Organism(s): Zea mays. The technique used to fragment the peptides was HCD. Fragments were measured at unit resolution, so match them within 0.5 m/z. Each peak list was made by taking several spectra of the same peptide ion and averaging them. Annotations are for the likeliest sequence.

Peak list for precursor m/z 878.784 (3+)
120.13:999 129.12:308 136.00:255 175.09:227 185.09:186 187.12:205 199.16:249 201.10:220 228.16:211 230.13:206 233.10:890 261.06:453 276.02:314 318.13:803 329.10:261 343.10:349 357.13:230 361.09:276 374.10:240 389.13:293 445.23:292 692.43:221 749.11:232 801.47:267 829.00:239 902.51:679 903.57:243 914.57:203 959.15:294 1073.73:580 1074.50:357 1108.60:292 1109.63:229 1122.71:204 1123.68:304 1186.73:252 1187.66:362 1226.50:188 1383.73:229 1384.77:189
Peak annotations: {"374.10": "y3 +NLK", "445.23": "y4 +A", "801.47": "y7 +ENI", "914.57": "y8 +I", "1108.60": "y10 +GH", "1383.73": "y12 +FQ", "692.43": "y12²⁺", "749.11": "y13²⁺ +L", "829.00": "y14²⁺ +C[Carbamidomethyl]", "902.51": "y15²⁺ +F", "959.15": "y16²⁺ +I", "1073.73": "y18²⁺ +N[Deamidated]D", "1123.68": "y19²⁺ +V", "1187.66": "y21²⁺ +GA", "261.06": "b2 +LF", "318.13": "b3 +G", "389.13": "b4 +A", "129.12": "y1-H2O", "357.13": "y3-NH3", "233.10": "a2", "361.09": "a4", "120.13": "F immonium", "1109.63": "y10 13C", "1384.77": "y12 13C"}
First choice: LFGAVN[Deamidated]DIFC[Carbamidomethyl]LFQGHIENIANLK (98%)
Modified residues: deamidation on N6 and carbamidomethylation on C10
Elemental formula: C121H184N30O34S
Intensity explained: 70%
Order not shown by the fragments: L1-F2, N6-D7, F12-Q13, G14-H15, E17-I19, N21-K23